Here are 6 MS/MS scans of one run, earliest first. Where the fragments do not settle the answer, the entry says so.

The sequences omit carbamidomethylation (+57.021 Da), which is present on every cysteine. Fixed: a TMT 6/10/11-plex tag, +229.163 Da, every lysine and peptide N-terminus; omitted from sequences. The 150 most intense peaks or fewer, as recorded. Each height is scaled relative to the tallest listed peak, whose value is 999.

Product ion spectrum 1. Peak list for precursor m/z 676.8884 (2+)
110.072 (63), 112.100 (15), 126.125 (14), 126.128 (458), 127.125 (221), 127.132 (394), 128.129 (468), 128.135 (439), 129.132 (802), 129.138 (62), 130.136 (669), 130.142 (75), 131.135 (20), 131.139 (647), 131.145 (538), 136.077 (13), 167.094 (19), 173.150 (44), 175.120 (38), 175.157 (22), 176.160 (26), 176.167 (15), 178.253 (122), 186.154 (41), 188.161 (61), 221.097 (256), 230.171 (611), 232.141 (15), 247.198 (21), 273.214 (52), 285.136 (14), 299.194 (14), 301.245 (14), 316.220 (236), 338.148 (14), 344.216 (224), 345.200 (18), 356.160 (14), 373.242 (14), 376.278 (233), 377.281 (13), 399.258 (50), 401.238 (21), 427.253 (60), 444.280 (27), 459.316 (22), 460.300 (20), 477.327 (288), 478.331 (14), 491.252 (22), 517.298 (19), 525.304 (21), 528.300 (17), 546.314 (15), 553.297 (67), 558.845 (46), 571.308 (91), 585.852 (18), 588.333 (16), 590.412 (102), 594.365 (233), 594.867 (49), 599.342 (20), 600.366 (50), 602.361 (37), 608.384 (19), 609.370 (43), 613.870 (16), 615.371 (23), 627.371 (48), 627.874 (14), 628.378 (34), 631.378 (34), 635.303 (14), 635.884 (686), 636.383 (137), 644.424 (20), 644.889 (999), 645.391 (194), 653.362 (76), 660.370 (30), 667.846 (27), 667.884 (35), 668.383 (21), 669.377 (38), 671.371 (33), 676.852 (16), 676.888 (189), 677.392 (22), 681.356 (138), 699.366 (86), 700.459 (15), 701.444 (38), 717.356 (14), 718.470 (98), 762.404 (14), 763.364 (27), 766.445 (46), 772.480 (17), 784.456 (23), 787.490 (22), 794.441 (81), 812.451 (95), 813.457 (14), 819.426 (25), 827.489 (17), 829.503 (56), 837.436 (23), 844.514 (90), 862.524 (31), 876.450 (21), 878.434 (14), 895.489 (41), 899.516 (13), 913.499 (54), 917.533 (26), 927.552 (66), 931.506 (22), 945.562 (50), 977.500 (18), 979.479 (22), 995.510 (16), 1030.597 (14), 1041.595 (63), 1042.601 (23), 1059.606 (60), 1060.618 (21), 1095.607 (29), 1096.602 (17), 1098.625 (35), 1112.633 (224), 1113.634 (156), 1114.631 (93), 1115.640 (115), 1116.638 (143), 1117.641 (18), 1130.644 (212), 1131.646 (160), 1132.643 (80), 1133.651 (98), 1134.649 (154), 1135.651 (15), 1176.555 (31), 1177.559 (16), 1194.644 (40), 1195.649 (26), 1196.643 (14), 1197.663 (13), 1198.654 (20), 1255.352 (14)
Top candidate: NM(diox)QQITK - 90%
Mass error: +6.4 ppm
Order taken from the database: M2-Q3
Fragment ions: 126.125 tag reporter, 126.128 tag reporter, 127.125 tag reporter, 127.132 tag reporter, 128.129 tag reporter, 128.135 tag reporter, 129.132 tag reporter, 129.138 tag reporter, 130.136 tag reporter, 130.142 tag reporter, 131.135 tag reporter, 131.139 tag reporter, 131.145 tag reporter, 230.171 intact tag, 316.220 a1, 344.216 b1, 376.278 y1, 377.281 y1 iso1, 459.316 y2-18, 460.300 y2-17, 477.327 y2, 478.331 y2 iso1, 590.412 y3, 635.303 b3, 667.884 precursor-18(2+), 668.383 precursor-18(2+) iso1, 676.888 precursor(2+), 677.392 precursor(2+) iso1, 700.459 y4-18, 701.444 y4-17, 718.470 y4, 763.364 b4, 829.503 y5-17, 876.450 b5, 977.500 b6

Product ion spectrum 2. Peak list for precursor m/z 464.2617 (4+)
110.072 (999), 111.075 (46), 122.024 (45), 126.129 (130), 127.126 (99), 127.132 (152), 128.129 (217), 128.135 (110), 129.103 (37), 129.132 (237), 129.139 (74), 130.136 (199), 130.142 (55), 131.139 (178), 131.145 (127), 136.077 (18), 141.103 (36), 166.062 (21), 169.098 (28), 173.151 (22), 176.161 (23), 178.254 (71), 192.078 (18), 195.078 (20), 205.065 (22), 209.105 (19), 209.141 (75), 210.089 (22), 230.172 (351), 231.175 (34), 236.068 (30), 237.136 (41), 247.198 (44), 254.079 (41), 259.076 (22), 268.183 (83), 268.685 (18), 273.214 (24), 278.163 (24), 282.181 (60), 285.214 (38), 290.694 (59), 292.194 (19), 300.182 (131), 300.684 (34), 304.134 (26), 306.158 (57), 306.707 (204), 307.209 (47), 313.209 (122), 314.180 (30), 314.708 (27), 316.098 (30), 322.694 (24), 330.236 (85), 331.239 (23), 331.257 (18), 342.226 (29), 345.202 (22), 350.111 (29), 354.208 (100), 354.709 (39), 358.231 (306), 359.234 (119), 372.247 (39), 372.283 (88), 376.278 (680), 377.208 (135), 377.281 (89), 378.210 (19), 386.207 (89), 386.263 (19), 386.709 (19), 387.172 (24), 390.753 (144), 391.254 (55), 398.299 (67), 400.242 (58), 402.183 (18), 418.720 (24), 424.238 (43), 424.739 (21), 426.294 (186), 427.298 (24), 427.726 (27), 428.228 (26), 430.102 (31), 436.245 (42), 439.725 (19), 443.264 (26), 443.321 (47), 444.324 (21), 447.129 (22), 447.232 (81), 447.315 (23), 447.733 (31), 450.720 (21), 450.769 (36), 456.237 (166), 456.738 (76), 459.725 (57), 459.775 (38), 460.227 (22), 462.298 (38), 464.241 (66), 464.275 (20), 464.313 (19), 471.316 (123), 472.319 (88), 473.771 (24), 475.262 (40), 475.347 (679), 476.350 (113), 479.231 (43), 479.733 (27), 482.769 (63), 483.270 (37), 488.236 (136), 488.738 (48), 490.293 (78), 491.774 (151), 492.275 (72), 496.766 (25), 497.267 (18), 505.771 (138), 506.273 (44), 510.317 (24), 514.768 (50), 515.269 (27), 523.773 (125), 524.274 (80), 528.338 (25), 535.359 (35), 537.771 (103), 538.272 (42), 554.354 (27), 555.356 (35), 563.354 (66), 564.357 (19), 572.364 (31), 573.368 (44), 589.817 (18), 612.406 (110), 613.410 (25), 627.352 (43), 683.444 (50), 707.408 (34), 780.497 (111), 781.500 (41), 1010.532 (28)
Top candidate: M(ox)IHQM(diox)GVPAHVK - 90%
Mass error: +6.4 ppm
Order taken from the database: Q4-M5
Fragment ions: 110.072 H immonium, 111.075 H immonium iso1, 126.129 tag reporter, 127.126 tag reporter, 127.132 tag reporter, 128.129 tag reporter, 128.135 tag reporter, 129.132 tag reporter, 129.139 tag reporter, 130.136 tag reporter, 130.142 tag reporter, 131.139 tag reporter, 131.145 tag reporter, 141.103 internal-PA-28, 169.098 internal-PA, 209.105 internal-AH, 209.141 internal-HV-28, 230.172 intact tag, 231.175 intact tag iso1, 237.136 internal-HV, 306.158 internal-PAH, 306.707 y3(2+), 307.209 y3(2+) iso1, 314.180 b3(2+), 342.226 y4(2+), 376.278 y1, 377.208 b1, 377.281 y1 iso1, 378.210 b1 iso1, 390.753 y5(2+), 391.254 y5(2+) iso1, 426.294 b2-64, 427.298 b2-64 iso1, 450.720 b5-18(2+), 459.725 b5(2+), 460.227 b5(2+) iso1, 462.298 a2, 475.347 y2, 476.350 y2 iso1, 479.231 b6-18(2+), 479.733 b6-18(2+) iso1, 488.236 b6(2+), 488.738 b6(2+) iso1, 490.293 b2, 537.771 b7(2+), 538.272 b7(2+) iso1, 563.354 b3-64, 564.357 b3-64 iso1, 612.406 y3, 613.410 y3 iso1, 627.352 b3, 683.444 y4, 780.497 y5, 781.500 y5 iso1, 1010.532 b7-64

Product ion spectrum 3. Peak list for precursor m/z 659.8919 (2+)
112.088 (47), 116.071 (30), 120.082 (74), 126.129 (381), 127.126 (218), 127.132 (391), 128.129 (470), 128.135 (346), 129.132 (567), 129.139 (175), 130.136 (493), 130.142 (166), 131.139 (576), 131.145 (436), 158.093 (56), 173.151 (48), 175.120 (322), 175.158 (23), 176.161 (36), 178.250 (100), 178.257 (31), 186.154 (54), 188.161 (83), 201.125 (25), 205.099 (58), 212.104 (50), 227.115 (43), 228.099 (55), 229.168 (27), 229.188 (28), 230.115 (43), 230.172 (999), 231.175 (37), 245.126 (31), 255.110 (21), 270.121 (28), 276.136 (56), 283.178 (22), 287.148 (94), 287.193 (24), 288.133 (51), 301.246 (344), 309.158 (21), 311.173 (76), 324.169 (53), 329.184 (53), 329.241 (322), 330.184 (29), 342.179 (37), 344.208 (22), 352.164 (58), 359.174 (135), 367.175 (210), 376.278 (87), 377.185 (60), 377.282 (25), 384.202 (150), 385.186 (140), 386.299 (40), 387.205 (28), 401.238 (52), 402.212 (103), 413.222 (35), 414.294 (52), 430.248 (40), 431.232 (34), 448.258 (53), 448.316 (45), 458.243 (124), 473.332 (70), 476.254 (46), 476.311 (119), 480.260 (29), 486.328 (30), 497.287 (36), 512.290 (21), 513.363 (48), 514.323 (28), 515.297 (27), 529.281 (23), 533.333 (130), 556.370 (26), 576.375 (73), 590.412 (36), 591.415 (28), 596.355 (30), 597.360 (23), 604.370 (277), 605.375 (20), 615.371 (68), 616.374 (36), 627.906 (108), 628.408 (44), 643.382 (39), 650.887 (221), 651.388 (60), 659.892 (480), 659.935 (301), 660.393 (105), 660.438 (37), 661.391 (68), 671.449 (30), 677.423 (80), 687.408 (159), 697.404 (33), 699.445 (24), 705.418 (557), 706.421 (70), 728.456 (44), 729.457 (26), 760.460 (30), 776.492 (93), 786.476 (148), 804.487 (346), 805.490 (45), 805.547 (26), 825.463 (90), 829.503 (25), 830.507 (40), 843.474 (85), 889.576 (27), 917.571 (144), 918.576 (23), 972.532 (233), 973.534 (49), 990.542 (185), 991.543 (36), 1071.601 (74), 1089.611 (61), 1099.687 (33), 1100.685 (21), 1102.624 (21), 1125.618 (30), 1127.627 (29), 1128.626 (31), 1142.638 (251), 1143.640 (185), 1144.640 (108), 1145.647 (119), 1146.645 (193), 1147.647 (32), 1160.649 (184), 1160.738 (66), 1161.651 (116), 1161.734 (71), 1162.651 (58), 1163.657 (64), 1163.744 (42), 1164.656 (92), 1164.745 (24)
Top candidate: VFGATVIP(ox)NR - 60%; or something unlisted - 40%
Fragment ions: 112.088 R-17 immonium, 120.082 F immonium, 126.129 tag reporter, 127.126 tag reporter, 127.132 tag reporter, 128.129 tag reporter, 128.135 tag reporter, 129.132 tag reporter, 129.139 tag reporter, 130.136 tag reporter, 130.142 tag reporter, 131.139 tag reporter, 131.145 tag reporter, 158.093 y1-17, 175.120 y1, 201.125 internal-TV, 205.099 internal-FG, 212.104 internal-GAT-18, 228.099 internal-P(ox)N, 230.115 internal-GAT, 230.172 intact tag, 231.175 intact tag iso1, 276.136 internal-FGA, 301.246 a1, 329.184 internal-GATV, 329.241 b1, 377.185 internal-FGAT, 384.202 y3-18, 385.186 y3-17, 402.212 y3, 448.316 a2, 476.311 b2, 497.287 y4-18, 515.297 y4, 533.333 b3, 576.375 a4, 604.370 b4, 605.375 b4 iso1, 650.887 precursor-18(2+), 651.388 precursor-18(2+) iso1, 659.892 precursor(2+), 660.393 precursor(2+) iso1, 677.423 a5, 687.408 b5-18, 697.404 y6-18, 705.418 b5, 706.421 b5 iso1, 776.492 a6, 786.476 b6-18, 804.487 b6, 805.490 b6 iso1, 825.463 y8-18, 843.474 y8, 889.576 a7, 917.571 b7, 918.576 b7 iso1, 972.532 y9-18, 973.534 y9-18 iso1, 990.542 y9, 991.543 y9 iso1

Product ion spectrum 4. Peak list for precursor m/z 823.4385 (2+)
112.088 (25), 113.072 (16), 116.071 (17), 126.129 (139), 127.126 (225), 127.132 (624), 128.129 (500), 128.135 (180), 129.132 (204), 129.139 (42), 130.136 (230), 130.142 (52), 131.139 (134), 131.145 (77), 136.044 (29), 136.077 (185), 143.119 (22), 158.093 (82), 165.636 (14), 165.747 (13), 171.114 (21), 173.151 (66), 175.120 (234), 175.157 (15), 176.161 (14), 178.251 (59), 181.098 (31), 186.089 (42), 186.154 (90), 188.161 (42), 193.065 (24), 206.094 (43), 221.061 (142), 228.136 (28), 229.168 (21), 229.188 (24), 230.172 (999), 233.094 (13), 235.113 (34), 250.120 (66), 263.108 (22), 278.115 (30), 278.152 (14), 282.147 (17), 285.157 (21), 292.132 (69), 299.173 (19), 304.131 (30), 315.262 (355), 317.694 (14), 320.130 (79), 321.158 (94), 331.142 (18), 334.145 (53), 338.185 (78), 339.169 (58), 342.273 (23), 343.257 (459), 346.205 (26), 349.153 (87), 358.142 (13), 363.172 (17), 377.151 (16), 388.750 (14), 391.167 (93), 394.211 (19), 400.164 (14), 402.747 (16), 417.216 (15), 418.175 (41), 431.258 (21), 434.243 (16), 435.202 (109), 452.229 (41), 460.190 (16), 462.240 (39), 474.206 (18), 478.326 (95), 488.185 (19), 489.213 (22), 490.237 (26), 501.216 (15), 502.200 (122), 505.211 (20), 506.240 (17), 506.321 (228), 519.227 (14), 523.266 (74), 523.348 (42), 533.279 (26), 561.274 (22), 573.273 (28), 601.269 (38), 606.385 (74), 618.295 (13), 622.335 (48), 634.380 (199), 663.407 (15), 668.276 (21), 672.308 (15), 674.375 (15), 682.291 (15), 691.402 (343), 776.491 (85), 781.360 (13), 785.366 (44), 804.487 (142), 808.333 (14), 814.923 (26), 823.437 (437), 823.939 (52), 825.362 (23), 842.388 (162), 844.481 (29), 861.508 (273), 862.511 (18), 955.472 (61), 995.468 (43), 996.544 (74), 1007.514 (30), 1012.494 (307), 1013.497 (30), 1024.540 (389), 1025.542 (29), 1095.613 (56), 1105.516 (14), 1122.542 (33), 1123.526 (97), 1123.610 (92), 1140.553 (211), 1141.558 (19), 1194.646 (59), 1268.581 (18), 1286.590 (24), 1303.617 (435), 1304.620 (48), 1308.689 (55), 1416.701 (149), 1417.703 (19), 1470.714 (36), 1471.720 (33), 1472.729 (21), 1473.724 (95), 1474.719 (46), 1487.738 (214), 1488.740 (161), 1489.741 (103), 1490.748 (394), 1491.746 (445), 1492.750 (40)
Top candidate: LYQGIGM(diox)VANYR - 90%
Mass error: +7.8 ppm
Order taken from the database: none
Fragment ions: 112.088 R-17 immonium, 126.129 tag reporter, 127.126 tag reporter, 127.132 tag reporter, 128.129 tag reporter, 128.135 tag reporter, 129.132 tag reporter, 129.139 tag reporter, 130.136 tag reporter, 130.142 tag reporter, 131.139 tag reporter, 131.145 tag reporter, 136.077 Y immonium, 143.119 internal-GI-28, 158.093 y1-17, 171.114 internal-GI, 175.120 y1, 186.089 internal-QG, 193.065 internal-GM(diox)-28, 221.061 internal-GM(diox), 228.136 internal-GIG, 230.172 intact tag, 235.113 internal-M(diox)V-28, 250.120 internal-NY-28, 263.108 internal-M(diox)V, 278.115 internal-NY, 285.157 internal-VAN, 292.132 internal-YQ, 299.173 internal-QGI, 315.262 a1, 320.130 internal-GM(diox)V, 321.158 y2-17, 334.145 internal-IGM(diox), 338.185 y2, 343.257 b1, 349.153 internal-YQG, 391.167 internal-GIGM(diox), 435.202 y3-17, 452.229 y3, 462.240 internal-YQGI, 478.326 a2, 506.240 y4-17, 506.321 b2, 523.266 y4, 606.385 a3, 622.335 y5, 634.380 b3, 663.407 a4, 674.375 b4-17, 691.402 b4, 776.491 a5, 785.366 y6, 804.487 b5, 814.923 precursor-17(2+), 823.437 precursor(2+), 823.939 precursor(2+) iso1, 825.362 y7-17, 842.388 y7, 844.481 b6-17, 861.508 b6, 862.511 b6 iso1, 955.472 y8, 995.468 y9-17, 996.544 a7, 1007.514 b7-17, 1012.494 y9, 1013.497 y9 iso1, 1024.540 b7, 1025.542 b7 iso1, 1095.613 a8, 1123.526 y10-17, 1123.610 b8, 1140.553 y10, 1141.558 y10 iso1, 1194.646 b9, 1286.590 y11-17, 1303.617 y11, 1304.620 y11 iso1, 1308.689 b10

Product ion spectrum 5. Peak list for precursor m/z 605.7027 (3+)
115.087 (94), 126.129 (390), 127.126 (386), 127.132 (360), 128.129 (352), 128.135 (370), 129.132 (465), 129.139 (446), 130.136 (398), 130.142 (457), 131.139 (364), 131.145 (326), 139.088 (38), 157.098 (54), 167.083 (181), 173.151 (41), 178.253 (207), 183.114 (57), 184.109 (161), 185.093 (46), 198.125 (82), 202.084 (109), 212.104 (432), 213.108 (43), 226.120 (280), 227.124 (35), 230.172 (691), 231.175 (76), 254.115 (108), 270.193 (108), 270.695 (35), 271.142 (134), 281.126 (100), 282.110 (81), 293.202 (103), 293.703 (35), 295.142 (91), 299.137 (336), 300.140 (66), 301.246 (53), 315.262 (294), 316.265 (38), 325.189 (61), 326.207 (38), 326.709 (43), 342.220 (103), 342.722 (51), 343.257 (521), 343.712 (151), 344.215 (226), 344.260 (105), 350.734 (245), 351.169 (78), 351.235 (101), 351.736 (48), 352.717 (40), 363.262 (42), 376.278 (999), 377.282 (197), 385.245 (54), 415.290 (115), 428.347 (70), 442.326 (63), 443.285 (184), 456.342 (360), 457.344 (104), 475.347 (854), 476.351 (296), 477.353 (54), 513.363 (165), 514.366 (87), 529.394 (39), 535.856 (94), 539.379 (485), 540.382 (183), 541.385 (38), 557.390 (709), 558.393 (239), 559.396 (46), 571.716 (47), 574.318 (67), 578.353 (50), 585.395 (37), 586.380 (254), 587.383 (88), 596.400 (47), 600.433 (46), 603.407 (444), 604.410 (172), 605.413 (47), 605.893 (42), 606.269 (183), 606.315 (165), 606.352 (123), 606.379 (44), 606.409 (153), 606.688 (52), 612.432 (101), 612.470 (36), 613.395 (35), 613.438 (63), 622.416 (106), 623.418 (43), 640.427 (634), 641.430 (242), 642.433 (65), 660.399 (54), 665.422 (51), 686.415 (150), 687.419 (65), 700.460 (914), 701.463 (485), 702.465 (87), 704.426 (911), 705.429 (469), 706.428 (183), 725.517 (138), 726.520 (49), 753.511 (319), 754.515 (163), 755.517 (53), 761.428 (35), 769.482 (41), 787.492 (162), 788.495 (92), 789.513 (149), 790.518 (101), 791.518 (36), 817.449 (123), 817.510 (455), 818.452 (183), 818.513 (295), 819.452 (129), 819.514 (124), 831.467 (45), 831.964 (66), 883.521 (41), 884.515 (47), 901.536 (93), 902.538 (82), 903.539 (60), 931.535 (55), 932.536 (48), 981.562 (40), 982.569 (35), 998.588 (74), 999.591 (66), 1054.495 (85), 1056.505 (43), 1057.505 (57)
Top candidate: IITM(ox)LPNSPQVK - 99%
Mass error: +6.7 ppm
Order taken from the database: none
Fragment ions: 126.129 tag reporter, 127.126 tag reporter, 127.132 tag reporter, 128.129 tag reporter, 128.135 tag reporter, 129.132 tag reporter, 129.139 tag reporter, 130.136 tag reporter, 130.142 tag reporter, 131.139 tag reporter, 131.145 tag reporter, 157.098 internal-SP-28, 167.083 internal-SP-18, 184.109 internal-PN-28, 185.093 internal-SP, 198.125 internal-PQ-28, 202.084 internal-NS, 212.104 internal-PN, 213.108 internal-PN iso1, 226.120 internal-PQ, 227.124 internal-PQ iso1, 230.172 intact tag, 231.175 intact tag iso1, 281.126 internal-PNS-18, 299.137 internal-PNS, 300.140 internal-PNS iso1, 315.262 a1, 316.265 a1 iso1, 325.189 internal-LPN, 342.220 y4-17(2+), 342.722 y4-17(2+) iso1, 343.257 b1, 344.260 b1 iso1, 350.734 y4(2+), 351.235 y4(2+) iso1, 351.736 y4(2+) iso2, 376.278 y1, 377.282 y1 iso1, 385.245 y5-18(2+), 428.347 a2, 456.342 b2, 457.344 b2 iso1, 475.347 y2, 476.351 y2 iso1, 477.353 y2 iso2, 529.394 a3, 539.379 b3-18, 540.382 b3-18 iso1, 541.385 b3-18 iso2, 557.390 b3, 558.393 b3 iso1, 559.396 b3 iso2, 585.395 y3-18, 586.380 y3-17, 587.383 y3-17 iso1, 603.407 y3, 604.410 y3 iso1, 605.413 y3 iso2, 640.427 b4-64, 641.430 b4-64 iso1, 642.433 b4-64 iso2, 686.415 b4-18, 687.419 b4-18 iso1, 700.460 y4, 701.463 y4 iso1, 702.465 y4 iso2, 704.426 b4, 705.429 b4 iso1, 706.428 b4 iso2, 753.511 b5-64, 754.515 b5-64 iso1, 755.517 b5-64 iso2, 769.482 y5-18, 787.492 y5, 788.495 y5 iso1, 789.513 a5, 790.518 a5 iso1, 791.518 a5 iso2, 817.510 b5, 818.513 b5 iso1, 819.514 b5 iso2, 883.521 y6-18, 884.515 y6-17, 901.536 y6, 902.538 y6 iso1, 903.539 y6 iso2, 981.562 y7-17, 982.569 y7-17 iso1, 998.588 y7, 999.591 y7 iso1

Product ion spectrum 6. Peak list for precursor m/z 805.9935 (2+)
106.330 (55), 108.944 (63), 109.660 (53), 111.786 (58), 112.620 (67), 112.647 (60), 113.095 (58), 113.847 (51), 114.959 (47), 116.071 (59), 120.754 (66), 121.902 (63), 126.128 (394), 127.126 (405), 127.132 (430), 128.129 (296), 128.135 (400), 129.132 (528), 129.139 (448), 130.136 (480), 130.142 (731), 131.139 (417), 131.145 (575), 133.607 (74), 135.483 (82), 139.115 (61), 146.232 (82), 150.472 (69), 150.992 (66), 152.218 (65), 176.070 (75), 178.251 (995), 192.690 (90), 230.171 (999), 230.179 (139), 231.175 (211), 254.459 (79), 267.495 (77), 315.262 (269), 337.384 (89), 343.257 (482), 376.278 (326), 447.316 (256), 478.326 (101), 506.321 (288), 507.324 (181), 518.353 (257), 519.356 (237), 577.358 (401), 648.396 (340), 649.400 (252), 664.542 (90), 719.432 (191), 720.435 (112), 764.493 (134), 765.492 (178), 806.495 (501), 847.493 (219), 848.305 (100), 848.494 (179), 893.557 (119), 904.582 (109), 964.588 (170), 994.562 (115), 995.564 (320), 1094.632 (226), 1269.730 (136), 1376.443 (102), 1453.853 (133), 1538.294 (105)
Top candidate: LYAAAQFVAAK - 99%
Mass error: +7.9 ppm
Order taken from the database: none
Fragment ions: 126.128 tag reporter, 127.126 tag reporter, 127.132 tag reporter, 128.129 tag reporter, 128.135 tag reporter, 129.132 tag reporter, 129.139 tag reporter, 130.136 tag reporter, 130.142 tag reporter, 131.139 tag reporter, 131.145 tag reporter, 230.171 intact tag, 231.175 intact tag iso1, 315.262 a1, 343.257 b1, 376.278 y1, 447.316 y2, 478.326 a2, 506.321 b2, 507.324 b2 iso1, 518.353 y3, 577.358 b3, 648.396 b4, 649.400 b4 iso1, 719.432 b5, 720.435 b5 iso1, 764.493 y5, 847.493 b6, 848.494 b6 iso1, 994.562 b7

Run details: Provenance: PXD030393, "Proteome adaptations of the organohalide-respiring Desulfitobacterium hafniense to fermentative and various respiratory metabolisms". The sample analysed here came from Desulfitobacterium hafniense DCB-2. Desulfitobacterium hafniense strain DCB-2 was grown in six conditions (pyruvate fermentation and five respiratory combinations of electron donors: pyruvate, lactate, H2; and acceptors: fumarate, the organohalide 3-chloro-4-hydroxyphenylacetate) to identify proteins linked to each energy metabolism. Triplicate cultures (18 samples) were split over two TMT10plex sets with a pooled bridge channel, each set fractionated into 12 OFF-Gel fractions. Conditions of this sample: strain: DCB-2; material: cells; extract: OFF-Gel peptide fraction; fraction: 12. The digesting enzyme was trypsin. Measured on Orbitrap Fusion Lumos (HCD).